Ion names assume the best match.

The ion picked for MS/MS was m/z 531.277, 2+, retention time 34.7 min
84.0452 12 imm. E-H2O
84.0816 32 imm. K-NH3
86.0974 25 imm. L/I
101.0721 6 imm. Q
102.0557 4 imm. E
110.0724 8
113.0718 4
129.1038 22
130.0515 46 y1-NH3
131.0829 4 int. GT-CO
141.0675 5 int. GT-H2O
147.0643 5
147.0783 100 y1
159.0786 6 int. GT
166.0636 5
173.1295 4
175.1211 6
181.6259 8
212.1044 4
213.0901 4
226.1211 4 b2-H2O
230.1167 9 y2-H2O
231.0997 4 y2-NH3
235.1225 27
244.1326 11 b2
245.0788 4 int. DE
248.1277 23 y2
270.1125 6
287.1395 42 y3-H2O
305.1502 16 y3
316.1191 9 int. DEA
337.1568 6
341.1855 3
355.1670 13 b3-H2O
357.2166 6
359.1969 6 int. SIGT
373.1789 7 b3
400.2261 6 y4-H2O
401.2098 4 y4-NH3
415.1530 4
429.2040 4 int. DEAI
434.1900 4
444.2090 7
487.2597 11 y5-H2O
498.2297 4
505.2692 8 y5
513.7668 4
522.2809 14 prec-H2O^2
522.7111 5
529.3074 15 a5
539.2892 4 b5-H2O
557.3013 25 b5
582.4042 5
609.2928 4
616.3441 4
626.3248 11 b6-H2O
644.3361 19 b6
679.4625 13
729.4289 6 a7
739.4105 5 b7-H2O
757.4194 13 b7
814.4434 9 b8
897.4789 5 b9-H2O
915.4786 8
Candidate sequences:
#1 KDEAISIGTQ: near certain
Mods: none
Theoretical neutral mass: 1060.5401 Da
Share of listed intensity explained: 75%
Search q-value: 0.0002
Measured neutral mass: 1060.539 Da
Peptide ends: one end was not made by the enzyme

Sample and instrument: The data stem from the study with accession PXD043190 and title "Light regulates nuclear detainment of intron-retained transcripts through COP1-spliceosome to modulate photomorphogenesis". The sample was obtained from Arabidopsis thaliana. The sample: genotype: DCS2 overexpression (YFP tag); treatment: immunoprecipitation bait DCS2 (YFP tag). The peptides result from digestion with trypsin. Which instrument and fragmentation? Orbitrap Fusion and HCD.